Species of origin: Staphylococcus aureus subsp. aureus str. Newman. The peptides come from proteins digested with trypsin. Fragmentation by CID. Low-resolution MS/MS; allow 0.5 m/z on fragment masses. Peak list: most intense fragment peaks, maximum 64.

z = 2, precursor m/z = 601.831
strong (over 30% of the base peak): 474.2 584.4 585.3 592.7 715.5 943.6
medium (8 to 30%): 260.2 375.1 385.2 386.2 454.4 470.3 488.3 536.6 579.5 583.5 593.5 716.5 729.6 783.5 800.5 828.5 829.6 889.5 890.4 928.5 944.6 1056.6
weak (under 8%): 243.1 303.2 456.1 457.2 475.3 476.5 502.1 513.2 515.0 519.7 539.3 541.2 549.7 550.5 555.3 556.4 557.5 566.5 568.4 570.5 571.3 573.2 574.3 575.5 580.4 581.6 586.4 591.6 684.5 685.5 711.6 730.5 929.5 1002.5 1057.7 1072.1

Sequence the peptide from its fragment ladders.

The precursor at m/z 601.831, charge 2+, has a neutral mass of 1201.647 Da.

Here is the y series, read from the C-terminus and starting from water plus a proton (19.018):
y 474.2: +455.2 = residues left unassigned
y 715.5: +241.3 = a gap that may be K/Q + L/I (this step gives no order)
y 828.5: +113.0 = L/I
y 943.6: +115.1 = D
The gap from the last y ion to the whole peptide (MH+) is 259.1, which corresponds to a gap that may be C(+57.02) + V, or K/Q + M (this step gives no order)

Beginning at a proton (1.007), read the b ions from the N-terminus:
b2 260.2: +259.2 = a gap that may be C(+57.02) + V, or K/Q + M (this step gives no order)
b3 375.1: +114.9 = D
b4 488.3: +113.2 = L/I
b6 729.6: +241.3 = a gap that may be K/Q + L/I (this step gives no order)
b7 800.5: +70.9 = A
b8 928.5: +128.0 = K/Q
b9 1056.6: +128.1 = K/Q
Last b -> MH+ - H2O (whole peptide): 128.0 = K/Q

Reading, N- to C-terminus: (259.2 Da)DL(241.3 Da)A(K/Q)(K/Q)(K/Q) (unresolved stretches are given as masses). Mass does not tell L from I, so L stands for either.

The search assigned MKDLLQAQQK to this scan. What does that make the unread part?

- MK: calculated 259.135, observed 259.2
- LQ: calculated 241.143, observed 241.3
Total: 1201.649 Da calculated, 1201.647 Da from the precursor.

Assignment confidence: 99%
Fragment assignments: 243.1 = b2-NH3; 260.2 = b2; 375.1 = b3; 385.2 = y3-H2O; 470.3 = b4-H2O; 474.2 = y4; 475.3 = y4 M+1; 488.3 = b4; 536.6 = y9 2+; 583.5 = b5-H2O; 584.4 = b5-NH3; 592.7 = parent-H2O 2+; 715.5 = y6; 716.5 = y6 M+1; 729.6 = b6; 730.5 = b6 M+1; 783.5 = b7-NH3; 800.5 = b7; 828.5 = y7; 829.6 = y7 M+1; 928.5 = b8; 929.5 = b8 M+1; 943.6 = y8; 944.6 = y8 M+1; 1056.6 = b9; 1057.7 = b9 M+1